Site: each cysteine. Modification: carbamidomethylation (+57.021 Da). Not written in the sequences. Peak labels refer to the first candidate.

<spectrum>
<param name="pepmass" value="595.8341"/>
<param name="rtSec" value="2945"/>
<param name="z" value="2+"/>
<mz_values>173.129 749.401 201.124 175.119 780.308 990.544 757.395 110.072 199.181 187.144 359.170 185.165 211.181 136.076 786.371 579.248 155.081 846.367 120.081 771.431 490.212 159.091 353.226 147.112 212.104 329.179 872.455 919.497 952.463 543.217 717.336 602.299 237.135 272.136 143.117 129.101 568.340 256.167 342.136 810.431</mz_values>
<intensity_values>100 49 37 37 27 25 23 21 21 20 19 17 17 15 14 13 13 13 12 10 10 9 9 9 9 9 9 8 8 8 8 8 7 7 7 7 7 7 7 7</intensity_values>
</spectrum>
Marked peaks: {"173.129": "a2", "749.401": "y6", "201.124": "b2", "990.544": "y9", "359.170": "int PNF", "120.081": "imm(F)", "490.212": "int PNFM", "147.112": "y1", "329.179": "b4", "919.497": "y8", "129.101": "y1-H2O"}
Call: TVAGIPNFMLK (very high)
Modified residues: none | Elemental formula: C55H91N13O14S | Calculated monoisotopic mass: 1189.6529 Da | Precursor mass error: +0.6 ppm | Intensity explained: 43% | Cleavages seen: 5 of 10 | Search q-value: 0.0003 | Organism: Bos taurus | Observed mass: 1189.654 Da

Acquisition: The sample material stems from Bos taurus. The sample: strain: Holstein; material: rumen epithelium. Cleavage enzyme: trypsin. Instrument: Q Exactive HF; fragmentation: HCD.